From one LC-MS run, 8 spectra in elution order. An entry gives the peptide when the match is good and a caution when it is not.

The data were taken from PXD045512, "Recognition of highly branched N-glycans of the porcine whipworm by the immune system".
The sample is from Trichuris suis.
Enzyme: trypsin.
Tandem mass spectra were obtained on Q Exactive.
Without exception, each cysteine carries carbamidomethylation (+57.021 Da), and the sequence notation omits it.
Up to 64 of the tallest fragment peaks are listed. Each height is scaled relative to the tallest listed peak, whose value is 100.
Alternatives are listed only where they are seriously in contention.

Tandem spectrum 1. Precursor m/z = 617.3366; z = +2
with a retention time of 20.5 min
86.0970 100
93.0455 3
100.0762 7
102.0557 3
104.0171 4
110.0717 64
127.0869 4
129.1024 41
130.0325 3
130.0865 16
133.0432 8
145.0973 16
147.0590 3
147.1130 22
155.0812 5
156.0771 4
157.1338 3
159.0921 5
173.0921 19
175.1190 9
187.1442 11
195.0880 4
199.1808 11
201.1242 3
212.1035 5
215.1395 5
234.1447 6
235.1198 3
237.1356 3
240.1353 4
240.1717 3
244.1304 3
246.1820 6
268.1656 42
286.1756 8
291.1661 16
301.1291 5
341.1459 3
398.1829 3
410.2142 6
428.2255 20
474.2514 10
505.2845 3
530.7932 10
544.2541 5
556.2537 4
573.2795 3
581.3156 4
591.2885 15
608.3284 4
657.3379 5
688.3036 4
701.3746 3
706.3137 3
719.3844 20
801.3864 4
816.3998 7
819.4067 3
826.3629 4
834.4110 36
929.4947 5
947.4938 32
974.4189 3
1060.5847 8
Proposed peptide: ATIIDKYHGSK via the M+1 peak (prob. 99%)
Share of listed intensity explained: 81%
Annotated peaks: y1 +K 147.1130, y2 +S 234.1447, y3 +G 291.1661, y4 +H 428.2255, y5 +Y 591.2885, y6 +K 719.3844, y7 +D 834.4110, y8 +I 947.4938, y8²⁺ 474.2514, y9 +I 1060.5847, y9²⁺ 530.7932, y10²⁺ +T 581.3156, b2 +AT 173.0921, b3 +I 286.1756, y1-H2O 129.1024, y1-NH3 130.0865, y4-H2O 410.2142, y5-H2O 573.2795, y6-H2O 701.3746, y7-H2O 816.3998, b2-H2O 155.0812, b3-H2O 268.1656, a2 145.0973, p-NH3²⁺ 608.3284, int. TI-CO 187.1442, int. HG 195.0880, int. TI 215.1395, int. DK 244.1304, int. YH 301.1291, int. DKYH 544.2541, immonium L/I 86.0970, immonium H 110.0717

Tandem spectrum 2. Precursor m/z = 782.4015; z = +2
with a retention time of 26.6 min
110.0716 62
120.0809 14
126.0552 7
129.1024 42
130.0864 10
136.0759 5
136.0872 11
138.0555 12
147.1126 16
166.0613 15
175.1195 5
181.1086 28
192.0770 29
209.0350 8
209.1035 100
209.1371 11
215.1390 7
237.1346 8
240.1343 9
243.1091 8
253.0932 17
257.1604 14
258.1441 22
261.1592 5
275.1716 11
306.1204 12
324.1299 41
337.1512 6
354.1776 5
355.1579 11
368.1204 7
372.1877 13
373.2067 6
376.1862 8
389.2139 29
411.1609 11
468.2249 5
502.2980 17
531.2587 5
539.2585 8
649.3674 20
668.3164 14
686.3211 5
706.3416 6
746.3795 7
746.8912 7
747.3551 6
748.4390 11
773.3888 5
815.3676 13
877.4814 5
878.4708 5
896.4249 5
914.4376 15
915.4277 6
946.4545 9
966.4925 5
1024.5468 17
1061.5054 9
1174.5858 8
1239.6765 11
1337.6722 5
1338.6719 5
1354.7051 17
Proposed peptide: AHDSKFEVFLNQK via the M+1 peak (prob. 99%)
Share of listed intensity explained: 76%
Annotated peaks: y1 +K 147.1126, y2 +Q 275.1716, y3 +N 389.2139, y4 +L 502.2980, y5 +F 649.3674, y6 +V 748.4390, y7 +E 877.4814, y8 +F 1024.5468, y10 +SK 1239.6765, y11 +D 1354.7051, y12²⁺ +H 746.3795, b2 +AH 209.1035, b3 +D 324.1299, b4 +S 411.1609, b5 +K 539.2585, b6 +F 686.3211, b7 +E 815.3676, b8 +V 914.4376, b9 +F 1061.5054, b9²⁺ 531.2587, b10 +L 1174.5858, y1-H2O 129.1024, y1-NH3 130.0864, y2-H2O 257.1604, y2-NH3 258.1441, y3-NH3 372.1877, y11-NH3 1337.6722, b3-H2O 306.1204, b6-H2O 668.3164, b8-H2O 896.4249, a2 181.1086, p-NH3²⁺ 773.3888, int. NQ 243.1091, int. HD 253.0932, int. FL 261.1592, int. FEV 376.1862, immonium H 110.0716, immonium F 120.0809, y11-NH3 isotope 1338.6719

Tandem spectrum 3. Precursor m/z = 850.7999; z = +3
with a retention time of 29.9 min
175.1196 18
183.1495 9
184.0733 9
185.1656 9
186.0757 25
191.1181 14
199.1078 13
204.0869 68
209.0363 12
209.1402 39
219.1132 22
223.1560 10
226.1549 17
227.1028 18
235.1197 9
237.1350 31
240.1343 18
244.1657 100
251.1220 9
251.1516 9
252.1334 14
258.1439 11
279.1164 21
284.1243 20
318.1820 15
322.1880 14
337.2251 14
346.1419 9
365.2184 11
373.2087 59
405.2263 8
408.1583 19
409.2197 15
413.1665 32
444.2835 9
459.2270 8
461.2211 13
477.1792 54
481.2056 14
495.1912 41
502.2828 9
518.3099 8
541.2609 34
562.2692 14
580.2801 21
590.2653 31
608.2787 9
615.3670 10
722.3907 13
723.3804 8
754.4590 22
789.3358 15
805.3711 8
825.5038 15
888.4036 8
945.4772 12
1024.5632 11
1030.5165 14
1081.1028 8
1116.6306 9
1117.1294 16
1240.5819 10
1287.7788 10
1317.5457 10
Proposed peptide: FAVALTTQGHHVTTFLAPTRPGVK via the M+1 peak (prob. 75%)
Annotated peaks: y7 754.4590, y8 +A 825.5038, y19²⁺ 1024.5632, y20²⁺ +L 1081.1028, y21²⁺ +A 1116.6306, b2 +FA 219.1132, b3 +V 318.1820, a2 191.1181, y21²⁺ isotope 1117.1294

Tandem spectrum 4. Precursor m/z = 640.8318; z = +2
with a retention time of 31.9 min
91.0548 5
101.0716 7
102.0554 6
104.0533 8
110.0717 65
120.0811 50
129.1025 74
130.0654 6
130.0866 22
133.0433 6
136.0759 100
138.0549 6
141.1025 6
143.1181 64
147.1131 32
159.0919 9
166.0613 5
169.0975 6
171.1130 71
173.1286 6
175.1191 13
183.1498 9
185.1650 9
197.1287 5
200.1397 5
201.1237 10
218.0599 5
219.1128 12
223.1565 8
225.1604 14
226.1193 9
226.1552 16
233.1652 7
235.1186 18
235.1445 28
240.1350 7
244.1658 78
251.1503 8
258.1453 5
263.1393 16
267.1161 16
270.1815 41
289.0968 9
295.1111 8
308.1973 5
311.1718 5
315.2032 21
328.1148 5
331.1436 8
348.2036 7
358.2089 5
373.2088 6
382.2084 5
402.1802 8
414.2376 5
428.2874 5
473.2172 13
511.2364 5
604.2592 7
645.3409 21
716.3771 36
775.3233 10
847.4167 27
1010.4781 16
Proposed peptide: GIVYMAGCLAPK via the M+1 peak (prob. 99%)
Share of listed intensity explained: 66%
Annotated peaks: y1 +K 147.1131, y2 +P 244.1658, y3 +A 315.2032, y4 +L 428.2874, y6 +GC 645.3409, y7 +A 716.3771, y8 +M 847.4167, y9 +Y 1010.4781, b2 +GI 171.1130, b3 +V 270.1815, y1-H2O 129.1025, y1-NH3 130.0866, y2-H2O 226.1552, a2 143.1181, int. AP-CO 141.1025, int. AP 169.0975, int. GC 218.0599, int. VY-CO 235.1445, int. VY 263.1393, int. YM-CO 267.1161, int. AGC 289.0968, int. YM 295.1111, int. GCL 331.1436, int. AGCL 402.1802, immonium M 104.0533, immonium C(cam) 133.0433, immonium Y 136.0759

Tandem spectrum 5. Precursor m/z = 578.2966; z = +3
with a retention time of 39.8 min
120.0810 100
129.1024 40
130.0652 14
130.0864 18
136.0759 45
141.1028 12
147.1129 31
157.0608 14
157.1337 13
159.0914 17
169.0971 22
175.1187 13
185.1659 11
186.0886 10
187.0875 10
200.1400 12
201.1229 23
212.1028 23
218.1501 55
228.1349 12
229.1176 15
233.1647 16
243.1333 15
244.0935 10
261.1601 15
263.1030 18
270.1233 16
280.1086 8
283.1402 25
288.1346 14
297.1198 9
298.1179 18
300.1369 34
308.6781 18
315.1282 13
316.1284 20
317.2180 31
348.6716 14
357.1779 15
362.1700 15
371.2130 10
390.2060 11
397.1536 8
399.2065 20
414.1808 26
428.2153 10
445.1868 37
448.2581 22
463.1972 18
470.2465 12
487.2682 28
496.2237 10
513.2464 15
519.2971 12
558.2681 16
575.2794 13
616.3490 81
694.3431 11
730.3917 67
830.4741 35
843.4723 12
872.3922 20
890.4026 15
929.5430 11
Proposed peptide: EWFLQ[Deamidated]NAINPAMVAK (prob. 65%) or EWFLQN[Deamidated]AINPAMVAK (prob. 30%)
The doubt is over which residue is modified.
Annotated peaks under the best match: y1 +K 147.1129, y2 +A 218.1501, y3 +V 317.2180, y4 +M 448.2581, y5 +A 519.2971, y6 +P 616.3490, y6²⁺ 308.6781, y7 +N 730.3917, y8 +I 843.4723, b2 +EW 316.1284, b3 +F 463.1972, b7 890.4026, y1-H2O 129.1024, y1-NH3 130.0864, y2-H2O 200.1400, y2-NH3 201.1229, b2-H2O 298.1179, b3-H2O 445.1868, b4-H2O 558.2681, b7-H2O 872.3922, a2 288.1346, int. PA-CO 141.1028, int. PA 169.0971, int. NA 186.0886, int. NP 212.1028, int. IN 228.1349, int. FL-CO 233.1647, int. LQ[Deamidated] 243.1333, int. Q[Deamidated]N 244.0935, int. FL 261.1601, int. NPA 283.1402, int. PAM 300.1369, int. Q[Deamidated]NA 315.1282, int. LQ[Deamidated]N 357.1779, int. PAMV 399.2065, int. NPAM 414.1808, int. LQ[Deamidated]NA 428.2153, int. PAMVA 470.2465, immonium F 120.0810, immonium W 159.0914

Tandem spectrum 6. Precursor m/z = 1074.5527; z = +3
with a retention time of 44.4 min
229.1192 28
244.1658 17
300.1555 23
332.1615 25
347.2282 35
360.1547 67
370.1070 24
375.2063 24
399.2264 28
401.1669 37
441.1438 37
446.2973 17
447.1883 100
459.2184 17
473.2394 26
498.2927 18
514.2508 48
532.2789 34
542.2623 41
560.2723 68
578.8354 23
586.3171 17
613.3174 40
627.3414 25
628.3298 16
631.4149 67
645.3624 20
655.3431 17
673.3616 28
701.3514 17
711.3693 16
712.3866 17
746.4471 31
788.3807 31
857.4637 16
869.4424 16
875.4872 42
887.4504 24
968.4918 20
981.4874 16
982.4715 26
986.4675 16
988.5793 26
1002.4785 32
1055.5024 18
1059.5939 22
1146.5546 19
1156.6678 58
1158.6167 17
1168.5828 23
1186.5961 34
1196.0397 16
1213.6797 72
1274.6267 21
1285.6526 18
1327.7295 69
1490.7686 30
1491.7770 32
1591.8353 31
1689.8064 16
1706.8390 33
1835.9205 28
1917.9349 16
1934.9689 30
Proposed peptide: SPFDLIDVDALVVEDTYNGPALEDGKVTVK via the M+2 peak (prob. 99%)
Share of listed intensity explained: 76%
Annotated peaks: y3 +TVK 347.2282, y4 +V 446.2973, y6 +GK 631.4149, y7 +D 746.4471, y8 +E 875.4872, y9 +L 988.5793, y10 +A 1059.5939, y11 +P 1156.6678, y11²⁺ 578.8354, y12 +G 1213.6797, y13 +N 1327.7295, y14 +Y 1490.7686, y15 +T 1591.8353, y16 +D 1706.8390, y17 +E 1835.9205, y18 +V 1934.9689, b3 +SPF 332.1615, b4 +D 447.1883, b5 +L 560.2723, b6 +I 673.3616, b7 +D 788.3807, b8 +V 887.4504, b9 +D 1002.4785, b11 +AL 1186.5961, b12 +V 1285.6526, y8-H2O 857.4637, y16-NH3 1689.8064, y18-NH3 1917.9349, b5-H2O 542.2623, b6-H2O 655.3431, b8-H2O 869.4424, b10-H2O 1055.5024, b11-H2O 1168.5828, a5 532.2789, a6 645.3624, int. DL 229.1192, int. DAL 300.1555, int. PFD 360.1547, int. VDAL 399.2264, int. DVDA 401.1669, int. PFDL 473.2394, int. PFDLID 701.3514, y14 isotope 1491.7770

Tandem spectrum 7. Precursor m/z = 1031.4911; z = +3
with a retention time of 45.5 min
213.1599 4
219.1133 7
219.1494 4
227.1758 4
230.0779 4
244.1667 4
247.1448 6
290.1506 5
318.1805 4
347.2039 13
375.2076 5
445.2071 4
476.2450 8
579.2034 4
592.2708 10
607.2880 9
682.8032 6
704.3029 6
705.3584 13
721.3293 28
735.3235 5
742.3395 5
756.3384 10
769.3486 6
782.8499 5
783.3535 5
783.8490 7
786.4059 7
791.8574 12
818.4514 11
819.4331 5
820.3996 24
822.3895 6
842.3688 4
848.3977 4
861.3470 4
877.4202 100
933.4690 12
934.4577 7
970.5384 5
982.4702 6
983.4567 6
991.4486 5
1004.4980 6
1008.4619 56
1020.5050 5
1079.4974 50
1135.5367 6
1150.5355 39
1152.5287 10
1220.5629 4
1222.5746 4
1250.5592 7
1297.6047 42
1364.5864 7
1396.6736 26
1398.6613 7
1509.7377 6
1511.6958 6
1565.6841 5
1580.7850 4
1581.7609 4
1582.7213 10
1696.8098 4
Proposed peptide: FSNKDILDSDDNFAIVFAAMGVNMETAR via the M+1 peak (prob. 99%)
Share of listed intensity explained: 78%
Annotated peaks: y3 +TAR 347.2039, y4 +E 476.2450, y5 +M 607.2880, y6 +N 721.3293, y7 +V 820.3996, y8 +G 877.4202, y9 +M 1008.4619, y10 +A 1079.4974, y11 +A 1150.5355, y12 +F 1297.6047, y13 +V 1396.6736, y15 +AI 1580.7850, b5 592.2708, b6 +I 705.3584, b8 +LD 933.4690, b9 +S 1020.5050, b10 +D 1135.5367, b11 +D 1250.5592, b12 +N 1364.5864, b12²⁺ 682.8032, b13²⁺ +F 756.3384, b14²⁺ +A 791.8574, b15²⁺ +I 848.3977, y6-NH3 704.3029, b14-NH3 1565.6841, b14-H2O²⁺ 782.8499, int. IV 213.1599, int. FA 219.1133, int. VF-CO 219.1494, int. IL 227.1758, int. DN 230.0779, int. VF 247.1448, int. FAA 290.1506, int. VFA 318.1805, int. SNKD 445.2071, b14-H2O²⁺ isotope 783.3535, b14-H2O²⁺ 2nd isotope 783.8490

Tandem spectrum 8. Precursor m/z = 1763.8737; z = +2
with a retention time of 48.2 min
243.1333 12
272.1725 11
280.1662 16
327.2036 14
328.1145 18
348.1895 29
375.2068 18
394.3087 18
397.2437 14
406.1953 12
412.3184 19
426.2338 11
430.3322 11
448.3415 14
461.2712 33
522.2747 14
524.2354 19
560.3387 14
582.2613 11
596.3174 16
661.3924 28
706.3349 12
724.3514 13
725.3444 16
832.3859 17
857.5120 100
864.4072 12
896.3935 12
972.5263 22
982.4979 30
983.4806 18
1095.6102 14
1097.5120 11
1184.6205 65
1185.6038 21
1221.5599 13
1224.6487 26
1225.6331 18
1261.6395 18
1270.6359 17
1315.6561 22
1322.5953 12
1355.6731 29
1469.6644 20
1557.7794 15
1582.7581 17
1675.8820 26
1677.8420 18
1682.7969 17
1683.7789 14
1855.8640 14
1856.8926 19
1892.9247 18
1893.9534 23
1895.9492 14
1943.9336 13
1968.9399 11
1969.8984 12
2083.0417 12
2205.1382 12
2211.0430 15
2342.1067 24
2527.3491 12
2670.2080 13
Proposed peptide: IEYYGVFDPHTFISWLLEMPDDPVTVINSK via the M+1 peak (prob. 99%)
Share of listed intensity explained: 49%
Annotated peaks: y3 +NSK 348.1895, y4 +I 461.2712, y5 +V 560.3387, y6 +T 661.3924, y8 +PV 857.5120, y9 +D 972.5263, y11 +PD 1184.6205, y12 +M 1315.6561, y14 +LE 1557.7794, b2 +IE 243.1333, b3 +Y 406.1953, b6 +YGV 725.3444, b10 1221.5599, b11 +T 1322.5953, b12 +F 1469.6644, b13 +I 1582.7581, b15 +SW 1855.8640, b16 +L 1968.9399, b18 +LE 2211.0430, b19 +M 2342.1067, y22-NH3²⁺ 1261.6395, int. VIN 327.2036, int. PDD 328.1145, int. PVTV 397.2437, int. PDDPV 524.2354, int. PHTFI 596.3174